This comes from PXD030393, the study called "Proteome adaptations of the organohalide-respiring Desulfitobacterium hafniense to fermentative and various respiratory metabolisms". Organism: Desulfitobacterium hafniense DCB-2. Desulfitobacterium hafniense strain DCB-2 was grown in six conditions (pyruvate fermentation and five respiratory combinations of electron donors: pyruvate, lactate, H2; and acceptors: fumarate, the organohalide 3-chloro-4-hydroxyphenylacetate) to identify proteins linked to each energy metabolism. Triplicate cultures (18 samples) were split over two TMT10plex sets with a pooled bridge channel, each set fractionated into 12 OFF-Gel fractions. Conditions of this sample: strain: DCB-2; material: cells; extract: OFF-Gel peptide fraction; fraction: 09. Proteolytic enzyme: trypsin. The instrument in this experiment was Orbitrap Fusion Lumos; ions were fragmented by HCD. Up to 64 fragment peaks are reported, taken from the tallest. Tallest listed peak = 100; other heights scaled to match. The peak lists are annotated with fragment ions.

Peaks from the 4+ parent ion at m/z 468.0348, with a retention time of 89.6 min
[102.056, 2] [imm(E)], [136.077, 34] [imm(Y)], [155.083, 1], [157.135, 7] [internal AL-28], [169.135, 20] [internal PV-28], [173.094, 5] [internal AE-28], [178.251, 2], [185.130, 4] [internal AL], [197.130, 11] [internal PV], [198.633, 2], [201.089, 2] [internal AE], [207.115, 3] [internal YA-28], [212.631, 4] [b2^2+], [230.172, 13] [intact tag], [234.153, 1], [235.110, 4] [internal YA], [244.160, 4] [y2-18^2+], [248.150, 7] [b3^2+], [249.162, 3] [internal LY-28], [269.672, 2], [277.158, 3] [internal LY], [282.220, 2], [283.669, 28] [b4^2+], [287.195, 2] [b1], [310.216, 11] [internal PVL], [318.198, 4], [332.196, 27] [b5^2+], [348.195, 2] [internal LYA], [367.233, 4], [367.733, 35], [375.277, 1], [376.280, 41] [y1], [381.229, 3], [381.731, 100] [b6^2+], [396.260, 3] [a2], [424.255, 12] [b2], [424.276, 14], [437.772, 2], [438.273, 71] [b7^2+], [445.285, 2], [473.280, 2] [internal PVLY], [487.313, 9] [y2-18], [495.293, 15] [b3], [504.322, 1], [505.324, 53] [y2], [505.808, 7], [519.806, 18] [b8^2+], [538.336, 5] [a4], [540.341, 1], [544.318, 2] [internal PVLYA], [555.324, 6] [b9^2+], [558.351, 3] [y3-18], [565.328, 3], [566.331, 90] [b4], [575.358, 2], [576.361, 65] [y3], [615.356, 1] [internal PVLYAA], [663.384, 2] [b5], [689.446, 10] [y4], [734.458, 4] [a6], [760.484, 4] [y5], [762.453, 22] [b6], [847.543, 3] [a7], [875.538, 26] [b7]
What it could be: {"[TMT6plex]-GHAAPVLYAALAEK[TMT6plex]": "almost certain"}
Modifications: a TMT 6/10/11-plex tag on the N-terminus and a TMT 6/10/11-plex tag on K14
Calculated monoisotopic mass: 1868.0926 Da
Matched intensity: 90%
Source protein: Transketolase domain protein (Dhaf_4745, B8FYY8)
Taxon: Desulfitobacterium hafniense
Order not fixed by the main ion series: none